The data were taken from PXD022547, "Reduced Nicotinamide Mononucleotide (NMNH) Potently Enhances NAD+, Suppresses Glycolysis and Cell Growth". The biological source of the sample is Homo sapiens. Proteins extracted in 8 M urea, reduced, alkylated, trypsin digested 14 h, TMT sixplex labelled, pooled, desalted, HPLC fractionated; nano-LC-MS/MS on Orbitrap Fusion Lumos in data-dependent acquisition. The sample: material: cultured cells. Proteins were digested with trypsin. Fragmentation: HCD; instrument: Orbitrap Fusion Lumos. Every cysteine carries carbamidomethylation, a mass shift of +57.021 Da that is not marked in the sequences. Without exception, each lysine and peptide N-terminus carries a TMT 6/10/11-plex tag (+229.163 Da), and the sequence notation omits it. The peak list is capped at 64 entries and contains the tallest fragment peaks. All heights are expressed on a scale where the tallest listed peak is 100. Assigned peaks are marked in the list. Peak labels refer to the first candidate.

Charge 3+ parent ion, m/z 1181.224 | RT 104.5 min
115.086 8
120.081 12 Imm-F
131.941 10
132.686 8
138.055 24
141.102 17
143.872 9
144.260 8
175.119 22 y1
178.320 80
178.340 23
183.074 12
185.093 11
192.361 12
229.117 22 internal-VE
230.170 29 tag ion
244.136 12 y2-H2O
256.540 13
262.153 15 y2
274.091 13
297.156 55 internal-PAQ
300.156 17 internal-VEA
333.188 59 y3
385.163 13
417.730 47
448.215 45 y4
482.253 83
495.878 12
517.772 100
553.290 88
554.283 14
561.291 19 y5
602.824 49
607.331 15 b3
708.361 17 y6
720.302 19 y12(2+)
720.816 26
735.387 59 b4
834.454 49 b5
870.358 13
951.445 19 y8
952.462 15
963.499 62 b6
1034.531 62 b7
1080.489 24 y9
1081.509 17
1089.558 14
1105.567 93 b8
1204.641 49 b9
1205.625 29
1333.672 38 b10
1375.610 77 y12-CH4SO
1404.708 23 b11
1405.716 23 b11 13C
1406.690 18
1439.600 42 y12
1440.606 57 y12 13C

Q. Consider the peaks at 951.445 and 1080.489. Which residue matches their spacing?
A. The peaks are 129.044 apart, matching glutamate (E) with residue mass 129.043.

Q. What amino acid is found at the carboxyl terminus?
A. Arginine (R)

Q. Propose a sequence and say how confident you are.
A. FTEQVEAAVEALSSDPAQPM(+15.99)DENEFIDASR, 0.99